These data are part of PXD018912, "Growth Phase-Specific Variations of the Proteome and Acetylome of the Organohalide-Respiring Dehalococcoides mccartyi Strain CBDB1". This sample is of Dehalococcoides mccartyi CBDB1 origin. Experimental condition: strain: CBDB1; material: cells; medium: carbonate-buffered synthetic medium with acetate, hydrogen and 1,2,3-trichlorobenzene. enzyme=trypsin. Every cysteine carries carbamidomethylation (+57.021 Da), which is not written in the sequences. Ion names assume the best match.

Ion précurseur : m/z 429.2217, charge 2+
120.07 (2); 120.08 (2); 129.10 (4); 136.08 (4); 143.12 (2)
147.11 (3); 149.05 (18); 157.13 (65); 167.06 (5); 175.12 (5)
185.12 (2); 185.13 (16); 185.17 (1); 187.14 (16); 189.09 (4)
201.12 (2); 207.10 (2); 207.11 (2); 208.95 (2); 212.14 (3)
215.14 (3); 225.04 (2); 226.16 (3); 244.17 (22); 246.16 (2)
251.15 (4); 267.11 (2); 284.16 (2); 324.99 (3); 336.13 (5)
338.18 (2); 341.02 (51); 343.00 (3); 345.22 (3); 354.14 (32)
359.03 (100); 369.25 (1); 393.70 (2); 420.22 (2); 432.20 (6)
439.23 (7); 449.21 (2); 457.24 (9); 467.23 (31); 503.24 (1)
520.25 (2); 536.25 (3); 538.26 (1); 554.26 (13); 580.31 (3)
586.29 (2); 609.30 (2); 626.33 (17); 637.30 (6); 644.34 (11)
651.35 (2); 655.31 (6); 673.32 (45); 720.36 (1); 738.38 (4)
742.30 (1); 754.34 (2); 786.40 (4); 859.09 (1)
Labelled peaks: {"y1 +T": 120.07, "y2 +S": 207.10, "y4 +HL": 457.24, "y5 +E": 586.29, "y6 +S": 673.32, "y7 +L": 786.40, "y7(2+)": 393.70, "b2 +AL": 185.13, "b5 +SEH": 538.26, "b6 +L": 651.35, "b7 +S": 738.38, "y2-H2O": 189.09, "y4-H2O": 439.23, "y6-H2O": 655.31, "b5-H2O": 520.25, "b7-H2O": 720.36, "a2": 157.13, "a3": 244.17, "precursor-H2O(2+)": 420.22, "SEH-H2O internal": 336.13, "HLS internal": 338.18, "SEH internal": 354.14, "LSEH internal": 467.23}
Peptide call: ALSEHLST (prob. 99%)
Modified residues: none
Theoretical neutral mass: 856.4290 Da
Precursor mass error: -0.2 ppm
Matched intensity: 46%
Precursor neutral mass: 856.429 Da
Order taken from the database: none